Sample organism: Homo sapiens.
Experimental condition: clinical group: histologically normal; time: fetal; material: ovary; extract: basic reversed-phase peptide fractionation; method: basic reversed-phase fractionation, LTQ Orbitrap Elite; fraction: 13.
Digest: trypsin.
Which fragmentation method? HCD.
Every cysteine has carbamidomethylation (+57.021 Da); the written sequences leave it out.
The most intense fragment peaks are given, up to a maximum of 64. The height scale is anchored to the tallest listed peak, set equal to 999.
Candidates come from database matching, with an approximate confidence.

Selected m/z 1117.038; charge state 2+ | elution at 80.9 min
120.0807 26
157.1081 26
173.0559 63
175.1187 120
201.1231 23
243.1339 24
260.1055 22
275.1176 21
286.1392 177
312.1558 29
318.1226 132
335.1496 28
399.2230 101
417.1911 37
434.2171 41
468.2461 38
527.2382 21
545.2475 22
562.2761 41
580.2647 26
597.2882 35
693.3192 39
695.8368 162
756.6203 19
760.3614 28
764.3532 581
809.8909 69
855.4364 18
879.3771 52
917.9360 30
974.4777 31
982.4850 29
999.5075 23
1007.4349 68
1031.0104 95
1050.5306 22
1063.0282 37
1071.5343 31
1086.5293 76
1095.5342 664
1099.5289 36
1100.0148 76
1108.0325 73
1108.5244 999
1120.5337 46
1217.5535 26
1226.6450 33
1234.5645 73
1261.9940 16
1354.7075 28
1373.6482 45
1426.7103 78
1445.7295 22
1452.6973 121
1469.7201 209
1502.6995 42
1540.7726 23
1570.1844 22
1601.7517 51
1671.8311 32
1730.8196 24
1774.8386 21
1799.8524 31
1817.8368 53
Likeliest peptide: (carb)-EILSEVERNLQDAMQVCR
Confidence: almost certain, 99%
Next best: none
Monoisotopic mass: 2232.0627 Da; Matched intensity: 88%; Bonds covered: 16 of 17; Organism: Homo sapiens; Measured neutral mass: 2232.061 Da
Peak identities: 157.11 -> y1-H2O | 173.06 -> b1 | 175.12 -> y1 | 201.12 -> internal-LS | 260.11 -> internal-MQ | 286.14 -> b2 | 318.12 -> y2-NH3 | 335.15 -> y2 | 399.22 -> b3 | 417.19 -> y3-NH3 | 434.22 -> y3 | 468.25 -> b4-H2O | 545.25 -> y4-NH3 | 562.28 -> y4 | 597.29 -> b5-H2O | 693.32 -> y5 | 695.84 -> y11(2+) | 760.36 -> y12(2+) | 764.35 -> y6 | 809.89 -> y13(2+) | 879.38 -> y7 | 917.94 -> y15(2+) | 974.48 -> y16(2+) | 982.49 -> b8-NH3 | 999.51 -> b8 | 1007.43 -> y8 | 1031.01 -> y17(2+) | 1095.53 -> b9-H2O | 1108.03 -> precursor-H2O(2+) | 1108.52 -> precursor-NH3(2+) | 1120.53 -> y9 | 1217.55 -> y10-NH3 | 1226.65 -> b10 | 1234.56 -> y10 | 1354.71 -> b11 | 1373.65 -> y11-NH3 | 1452.70 -> b12-NH3 | 1469.72 -> b12 | 1502.70 -> y12-NH3 | 1540.77 -> b13 | 1601.75 -> y13-NH3 | 1730.82 -> y14-NH3 | 1799.85 -> b15 | 1817.84 -> y15-NH3